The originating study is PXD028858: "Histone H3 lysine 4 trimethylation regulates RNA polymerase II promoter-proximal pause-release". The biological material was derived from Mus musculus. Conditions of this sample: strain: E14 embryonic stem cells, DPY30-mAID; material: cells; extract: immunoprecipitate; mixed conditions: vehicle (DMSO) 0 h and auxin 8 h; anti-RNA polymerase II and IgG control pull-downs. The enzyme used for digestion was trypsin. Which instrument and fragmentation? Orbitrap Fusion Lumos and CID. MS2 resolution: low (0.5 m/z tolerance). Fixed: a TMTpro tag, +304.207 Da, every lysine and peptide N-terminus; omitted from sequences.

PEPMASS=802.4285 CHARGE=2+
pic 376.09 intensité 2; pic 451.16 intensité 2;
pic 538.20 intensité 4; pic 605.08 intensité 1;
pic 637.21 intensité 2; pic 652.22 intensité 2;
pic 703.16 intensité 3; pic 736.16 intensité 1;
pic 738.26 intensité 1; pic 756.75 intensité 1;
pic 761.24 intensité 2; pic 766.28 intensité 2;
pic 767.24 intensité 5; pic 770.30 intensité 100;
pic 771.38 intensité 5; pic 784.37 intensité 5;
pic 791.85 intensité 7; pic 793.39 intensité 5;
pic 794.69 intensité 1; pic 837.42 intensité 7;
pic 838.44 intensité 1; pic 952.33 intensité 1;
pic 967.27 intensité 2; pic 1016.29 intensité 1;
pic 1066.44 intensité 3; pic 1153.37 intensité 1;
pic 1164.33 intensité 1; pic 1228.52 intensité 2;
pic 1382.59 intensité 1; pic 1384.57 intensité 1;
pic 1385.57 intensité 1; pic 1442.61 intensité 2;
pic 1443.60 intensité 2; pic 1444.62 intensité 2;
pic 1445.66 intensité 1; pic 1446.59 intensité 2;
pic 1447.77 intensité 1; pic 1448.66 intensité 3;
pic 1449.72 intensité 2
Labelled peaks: 451.16 (y1 +K); 538.20 (y2 +S); 637.21 (y3 +V); 837.42 (y5 +AE); 376.09 (b1 +A); 652.22 (b3 +M[Oxidation]Q[Deamidated]); 767.24 (b4 +D); 967.27 (b6 +AE); 1066.44 (b7 +V); 1153.37 (b8 +S); 793.39 (precursor-H2O++); 838.44 (y5 iso1)
Candidates:
1. AM[Oxidation]Q[Deamidated]DAEVSK	99%
Modified residues: oxidation on M2 and deamidation on Q3
Chemical formula: C55[13C]14H116N12[15N]4O24S
Share of listed intensity explained: 19%
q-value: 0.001
Source protein: Stress-70 protein, mitochondrial (Hspa9, P38647)
Position in protein: 369-377
Organism: Mus musculus